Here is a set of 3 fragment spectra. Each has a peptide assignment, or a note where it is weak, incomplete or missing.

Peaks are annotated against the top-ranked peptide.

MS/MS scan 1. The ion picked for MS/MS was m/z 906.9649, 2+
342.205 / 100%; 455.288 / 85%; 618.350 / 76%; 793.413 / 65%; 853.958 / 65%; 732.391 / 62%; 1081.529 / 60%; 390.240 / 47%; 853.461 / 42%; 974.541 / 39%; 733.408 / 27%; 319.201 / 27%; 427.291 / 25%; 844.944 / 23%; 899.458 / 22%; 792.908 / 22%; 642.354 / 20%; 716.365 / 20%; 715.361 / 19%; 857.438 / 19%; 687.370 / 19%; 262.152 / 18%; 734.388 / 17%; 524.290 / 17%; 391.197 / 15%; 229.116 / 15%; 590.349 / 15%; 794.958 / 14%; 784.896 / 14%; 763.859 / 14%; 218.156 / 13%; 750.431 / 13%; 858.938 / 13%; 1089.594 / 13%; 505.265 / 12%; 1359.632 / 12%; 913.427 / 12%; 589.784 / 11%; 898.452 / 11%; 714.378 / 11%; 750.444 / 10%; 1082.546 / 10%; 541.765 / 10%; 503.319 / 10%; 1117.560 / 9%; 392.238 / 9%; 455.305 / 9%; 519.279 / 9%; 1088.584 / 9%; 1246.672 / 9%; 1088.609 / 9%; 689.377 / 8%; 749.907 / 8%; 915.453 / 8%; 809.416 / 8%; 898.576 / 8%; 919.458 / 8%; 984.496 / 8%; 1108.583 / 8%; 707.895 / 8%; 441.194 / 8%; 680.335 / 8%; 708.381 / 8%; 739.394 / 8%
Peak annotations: nothing assigned
Proposed peptides: unassigned

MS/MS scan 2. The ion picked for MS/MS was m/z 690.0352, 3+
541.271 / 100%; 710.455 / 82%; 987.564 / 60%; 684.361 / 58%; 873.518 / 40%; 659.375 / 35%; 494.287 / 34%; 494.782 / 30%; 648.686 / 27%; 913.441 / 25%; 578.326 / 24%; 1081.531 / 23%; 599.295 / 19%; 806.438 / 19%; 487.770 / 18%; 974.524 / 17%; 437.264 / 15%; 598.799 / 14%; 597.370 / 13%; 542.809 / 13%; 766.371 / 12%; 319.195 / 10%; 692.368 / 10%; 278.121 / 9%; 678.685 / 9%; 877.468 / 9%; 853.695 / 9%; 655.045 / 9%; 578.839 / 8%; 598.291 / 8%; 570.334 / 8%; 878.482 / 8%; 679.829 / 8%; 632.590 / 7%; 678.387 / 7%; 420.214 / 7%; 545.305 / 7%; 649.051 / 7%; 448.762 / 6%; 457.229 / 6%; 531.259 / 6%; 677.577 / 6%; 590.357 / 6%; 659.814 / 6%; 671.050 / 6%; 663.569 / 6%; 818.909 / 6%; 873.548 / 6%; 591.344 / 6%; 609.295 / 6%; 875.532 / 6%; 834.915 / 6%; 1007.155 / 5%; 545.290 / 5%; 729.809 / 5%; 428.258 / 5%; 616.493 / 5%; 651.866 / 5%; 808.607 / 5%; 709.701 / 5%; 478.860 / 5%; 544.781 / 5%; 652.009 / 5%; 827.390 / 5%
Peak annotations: nothing assigned
Proposed peptides: unidentified

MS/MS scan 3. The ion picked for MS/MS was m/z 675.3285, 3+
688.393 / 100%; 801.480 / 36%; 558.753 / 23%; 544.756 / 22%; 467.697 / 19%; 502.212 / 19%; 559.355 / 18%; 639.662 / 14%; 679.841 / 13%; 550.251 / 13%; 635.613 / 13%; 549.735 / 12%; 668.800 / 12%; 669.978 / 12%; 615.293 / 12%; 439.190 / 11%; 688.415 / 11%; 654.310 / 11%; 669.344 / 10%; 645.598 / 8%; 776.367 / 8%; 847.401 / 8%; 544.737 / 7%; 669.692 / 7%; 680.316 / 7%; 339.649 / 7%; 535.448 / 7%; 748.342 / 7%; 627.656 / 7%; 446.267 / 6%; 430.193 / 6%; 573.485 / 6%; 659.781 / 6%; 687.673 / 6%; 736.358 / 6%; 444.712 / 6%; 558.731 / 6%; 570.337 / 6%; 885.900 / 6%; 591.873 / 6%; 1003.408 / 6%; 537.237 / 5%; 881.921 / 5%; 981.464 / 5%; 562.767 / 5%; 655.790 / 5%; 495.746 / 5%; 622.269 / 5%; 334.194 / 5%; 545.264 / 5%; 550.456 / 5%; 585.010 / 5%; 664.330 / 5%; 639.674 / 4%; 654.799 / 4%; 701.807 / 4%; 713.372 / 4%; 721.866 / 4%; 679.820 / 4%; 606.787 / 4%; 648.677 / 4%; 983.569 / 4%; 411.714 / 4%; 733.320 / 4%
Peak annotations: 446.27 is y4+, 559.36 is y5+, 659.78 is b13-H2O++, 668.80 is b13++, 679.84 is y12-NH3++, 688.39 is y6+, 733.32 is b14++, 801.48 is y7+, 881.92 is b17++
Proposed peptides:
#1 AM[+31.9898]KGAGTDEGC[+57.0215]LIEILASR, probability 0.30
#2 something else, probability 0.70

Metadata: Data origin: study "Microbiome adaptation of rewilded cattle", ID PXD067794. The analysed material came from Bos taurus. The study examines the gut microbiome of a herd of rewilded cattle foraging on forest plants, grasses and seaweeds, using metagenomics, metaproteomics and plant DNA sequencing. Faecal samples from one collection period were analysed by metaproteomics to see which forages are digested and how microbial functions look. Sample details: material: feces; setting: rewilded free-ranging herd, forest and coastal foraging; extract: microbial cell protein, in-gel tryptic digest. Protease for the digest: trypsin. Which instrument? timsTOF Pro.